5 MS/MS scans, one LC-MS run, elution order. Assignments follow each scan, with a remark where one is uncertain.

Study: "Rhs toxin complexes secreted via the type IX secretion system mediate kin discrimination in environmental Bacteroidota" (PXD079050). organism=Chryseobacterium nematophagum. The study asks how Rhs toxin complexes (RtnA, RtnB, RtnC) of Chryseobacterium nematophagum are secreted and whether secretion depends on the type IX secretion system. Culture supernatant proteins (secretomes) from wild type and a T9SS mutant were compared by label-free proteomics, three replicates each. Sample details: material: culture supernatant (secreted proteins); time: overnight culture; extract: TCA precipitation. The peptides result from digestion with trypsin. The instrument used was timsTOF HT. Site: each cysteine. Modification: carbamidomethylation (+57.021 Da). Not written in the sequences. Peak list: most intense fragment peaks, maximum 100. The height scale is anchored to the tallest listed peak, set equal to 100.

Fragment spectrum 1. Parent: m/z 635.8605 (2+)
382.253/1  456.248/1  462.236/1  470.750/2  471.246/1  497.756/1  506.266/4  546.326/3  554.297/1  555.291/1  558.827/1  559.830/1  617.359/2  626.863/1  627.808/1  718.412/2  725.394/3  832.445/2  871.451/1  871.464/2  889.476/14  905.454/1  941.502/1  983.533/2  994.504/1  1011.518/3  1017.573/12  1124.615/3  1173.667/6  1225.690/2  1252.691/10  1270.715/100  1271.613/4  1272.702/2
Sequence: PGVKGNTATNALK
Certainty: 99%
Monoisotopic mass: 1269.7041 Da
Bonds covered: 11 of 12
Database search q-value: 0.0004
Marked peaks:
parent: 1270.715
y(9): 889.476
y(10): 1017.573
y(12): 1173.667
b(11)++: 506.266
b(11): 1011.518
b(8): 725.394
y(5): 546.326
b(12): 1124.615
y(8): 832.445
a(11): 983.533
y(6): 617.359
y(9)-H2O: 871.464
b(10)++: 470.750
y(7): 718.412
b(10)-NH3++: 462.236
b(12)-NH3++: 554.297
b(11)-NH3++: 497.756
parent-H2O++: 626.863
y(11)++: 558.827
b(11)-NH3: 994.504

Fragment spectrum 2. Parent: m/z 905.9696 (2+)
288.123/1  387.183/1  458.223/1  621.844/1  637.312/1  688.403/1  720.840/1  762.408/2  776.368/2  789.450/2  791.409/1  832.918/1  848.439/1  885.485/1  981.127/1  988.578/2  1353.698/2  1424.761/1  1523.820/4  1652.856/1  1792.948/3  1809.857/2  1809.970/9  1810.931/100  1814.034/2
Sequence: TGQ[Deamidated]VASYDKATWELLK
Certainty: 90%
Monoisotopic mass: 1809.9149 Da
Bonds covered: 9 of 15
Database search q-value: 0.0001
Marked peaks:
parent: 1810.931
y(13): 1523.820
y(11): 1353.698
y(13)++: 762.408
y(8): 988.578
b(14)++: 776.368
y(6): 789.450
b(15)++: 832.918
y(12): 1424.761
y(5): 688.403
b(4): 387.183
y(14): 1652.856
b(3): 288.123
b(5): 458.223

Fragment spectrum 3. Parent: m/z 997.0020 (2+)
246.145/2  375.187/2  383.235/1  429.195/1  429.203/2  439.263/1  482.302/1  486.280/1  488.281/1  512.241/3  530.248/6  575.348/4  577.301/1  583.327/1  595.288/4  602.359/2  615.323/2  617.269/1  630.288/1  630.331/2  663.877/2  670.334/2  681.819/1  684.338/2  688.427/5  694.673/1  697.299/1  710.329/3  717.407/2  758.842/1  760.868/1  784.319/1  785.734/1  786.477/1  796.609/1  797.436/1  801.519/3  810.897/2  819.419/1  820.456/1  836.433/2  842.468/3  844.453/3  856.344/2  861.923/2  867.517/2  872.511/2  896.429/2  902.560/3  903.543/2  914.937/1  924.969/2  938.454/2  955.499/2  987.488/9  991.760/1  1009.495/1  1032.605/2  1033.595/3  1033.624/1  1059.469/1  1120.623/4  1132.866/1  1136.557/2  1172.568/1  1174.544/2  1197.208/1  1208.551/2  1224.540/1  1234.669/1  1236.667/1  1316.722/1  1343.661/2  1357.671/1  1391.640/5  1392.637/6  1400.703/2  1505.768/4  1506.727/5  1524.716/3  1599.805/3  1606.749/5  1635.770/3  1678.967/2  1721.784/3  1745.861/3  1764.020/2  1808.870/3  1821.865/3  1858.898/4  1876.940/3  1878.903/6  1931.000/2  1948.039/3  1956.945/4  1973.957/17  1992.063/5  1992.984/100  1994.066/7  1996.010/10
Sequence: LAEDTDNNSMTILN[Deamidated]SLLK
Certainty: 75%
Marked peaks:
parent: 1992.984
b(5): 530.248
y(6): 688.427
y(10): 1120.623
y(5): 575.348
y(7): 801.519
y(16): 1808.870
y(8): 902.560
b(5)-H2O: 512.241
y(9): 1033.595
y(16)-NH3++: 896.429
b(8)-NH3: 856.344
b(4): 429.195
y(11): 1234.669

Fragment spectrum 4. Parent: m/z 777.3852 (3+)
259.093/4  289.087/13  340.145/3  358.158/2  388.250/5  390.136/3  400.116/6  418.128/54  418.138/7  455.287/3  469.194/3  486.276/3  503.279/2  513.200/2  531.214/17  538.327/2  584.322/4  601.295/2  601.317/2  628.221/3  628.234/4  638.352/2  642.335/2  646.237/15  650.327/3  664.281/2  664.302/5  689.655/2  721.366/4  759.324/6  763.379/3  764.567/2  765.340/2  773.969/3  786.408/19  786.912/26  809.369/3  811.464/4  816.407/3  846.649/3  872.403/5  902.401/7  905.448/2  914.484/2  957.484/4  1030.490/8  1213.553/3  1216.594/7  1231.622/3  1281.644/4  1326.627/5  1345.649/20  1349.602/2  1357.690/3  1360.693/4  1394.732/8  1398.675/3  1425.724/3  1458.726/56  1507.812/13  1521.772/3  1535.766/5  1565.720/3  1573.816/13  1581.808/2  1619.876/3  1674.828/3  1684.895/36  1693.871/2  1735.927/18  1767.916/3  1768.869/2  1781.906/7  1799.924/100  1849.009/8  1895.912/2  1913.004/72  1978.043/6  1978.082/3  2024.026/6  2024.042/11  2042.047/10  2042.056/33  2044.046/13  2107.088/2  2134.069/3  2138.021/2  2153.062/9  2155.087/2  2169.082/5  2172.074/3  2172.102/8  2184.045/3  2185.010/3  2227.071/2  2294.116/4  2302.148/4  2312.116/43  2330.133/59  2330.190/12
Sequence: [Formyl]-MEELDLILESVKHDM[Oxidation]DAAVK
Certainty: 85%
Monoisotopic mass: 2329.1182 Da
Bonds covered: 15 of 19
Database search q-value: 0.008
Marked peaks:
y(16): 1799.924
y(17): 1913.004
parent: 2330.133
y(13): 1458.726
b(3): 418.128
y(15): 1684.895
y(14)++ isotope: 786.912
y(12): 1345.649
y(14)++: 786.408
y(16)-CH4SO: 1735.927
b(4): 531.214
b(5): 646.237
b(2): 289.087
y(14)-CH4SO: 1507.812
y(18)-H2O: 2024.042
y(18): 2042.047
y(19)-H2O: 2153.062
y(17)-CH4SO: 1849.009
y(13)-CH4SO: 1394.732
y(9): 1030.490
y(16)-H2O: 1781.906
y(11): 1216.594
y(8): 902.401
y(18)-CH4SO: 1978.043
b(3)-H2O: 400.116
b(6): 759.324
b(7): 872.403
y(4): 388.250
b(5)-H2O: 628.234
y(13)-NH3++: 721.366
y(12)-CH4SO: 1281.644
int(EE): 259.093
b(19): 2184.045
y(6): 650.327
a(3): 390.136
int(LDLI): 455.287
int(ELD): 358.158
y(7): 765.340
y(5): 503.279
y(19)-CH4SO: 2107.088
b(4)-H2O: 513.200

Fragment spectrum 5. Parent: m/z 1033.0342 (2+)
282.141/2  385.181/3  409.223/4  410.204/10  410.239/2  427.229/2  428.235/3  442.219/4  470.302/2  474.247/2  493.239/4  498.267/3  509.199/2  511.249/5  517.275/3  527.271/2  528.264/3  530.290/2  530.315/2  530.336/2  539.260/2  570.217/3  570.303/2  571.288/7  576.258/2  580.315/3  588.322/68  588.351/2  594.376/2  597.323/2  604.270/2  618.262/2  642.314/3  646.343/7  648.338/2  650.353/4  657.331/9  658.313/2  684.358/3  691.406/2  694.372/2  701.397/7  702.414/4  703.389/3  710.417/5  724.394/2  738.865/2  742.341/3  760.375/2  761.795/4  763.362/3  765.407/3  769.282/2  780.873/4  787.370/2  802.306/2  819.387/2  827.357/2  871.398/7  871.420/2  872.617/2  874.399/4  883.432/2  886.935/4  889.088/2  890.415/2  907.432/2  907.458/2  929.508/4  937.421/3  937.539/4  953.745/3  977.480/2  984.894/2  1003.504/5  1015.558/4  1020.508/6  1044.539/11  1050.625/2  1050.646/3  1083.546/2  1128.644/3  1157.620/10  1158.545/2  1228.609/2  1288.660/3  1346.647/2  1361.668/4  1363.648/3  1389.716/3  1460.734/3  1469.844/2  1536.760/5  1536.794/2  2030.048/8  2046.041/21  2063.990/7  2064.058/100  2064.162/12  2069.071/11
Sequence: QGLQTFTMIN[Deamidated]DLIPNMVK isolated at M+1
Certainty: 90%
Monoisotopic mass: 2063.0431 Da
Bonds covered: 10 of 17
Marked peaks:
y(5): 588.322
y(9): 1044.539
b(4)-NH3: 410.204
y(10): 1157.620
b(6)-H2O: 657.331
y(5)-NH3: 571.288
y(6): 701.397
b(9): 1020.508
b(5)-NH3: 511.249
b(9)-NH3: 1003.504
y(8): 929.508
b(4)-H2O: 409.223
y(11): 1288.660
y(12): 1389.716
b(12): 1363.648
b(6)-NH3: 658.313
b(8)-NH3: 890.415
b(8): 907.432
y(10)-H2O++: 570.303
b(3)-NH3: 282.141
y(13)-NH3++: 760.375
b(12)-NH3: 1346.647
b(4): 427.229
y(15)++: 883.432
y(13): 1536.794